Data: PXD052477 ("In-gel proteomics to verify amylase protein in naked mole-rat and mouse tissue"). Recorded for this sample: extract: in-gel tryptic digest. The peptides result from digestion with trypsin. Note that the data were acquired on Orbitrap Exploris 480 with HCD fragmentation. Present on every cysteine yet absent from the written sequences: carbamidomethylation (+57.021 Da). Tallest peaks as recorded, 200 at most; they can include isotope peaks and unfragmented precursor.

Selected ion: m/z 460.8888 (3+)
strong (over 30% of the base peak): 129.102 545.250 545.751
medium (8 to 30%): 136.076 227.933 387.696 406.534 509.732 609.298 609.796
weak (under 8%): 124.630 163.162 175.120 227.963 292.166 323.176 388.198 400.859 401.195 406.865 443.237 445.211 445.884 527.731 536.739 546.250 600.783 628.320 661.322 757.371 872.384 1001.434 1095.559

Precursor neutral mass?
Evaluating 3 × (m/z − 1.00728) gives 1379.645 Da.

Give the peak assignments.
Y immonium = 136.076 | y1 = 175.120 | b2 = 292.166 | y5++ = 323.176 | y6++ = 387.696 | y6++ isotope = 388.198 | y10+++ = 406.534 | y10+++ isotope = 406.865 | y3-NH3 = 443.237 | y7++ = 445.211 | y8++ = 509.732 | y9-NH3++ = 536.739 | y9++ = 545.250 | y9++ isotope = 545.751 | y9++ 2nd isotope = 546.250 | y10-NH3++ = 600.783 | y10++ = 609.298 | y10++ isotope = 609.796 | y5-NH3 = 628.320 | y7-NH3 = 872.384 | y8-NH3 = 1001.434

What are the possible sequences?
  YKAEDEGQRER: very strong, 99%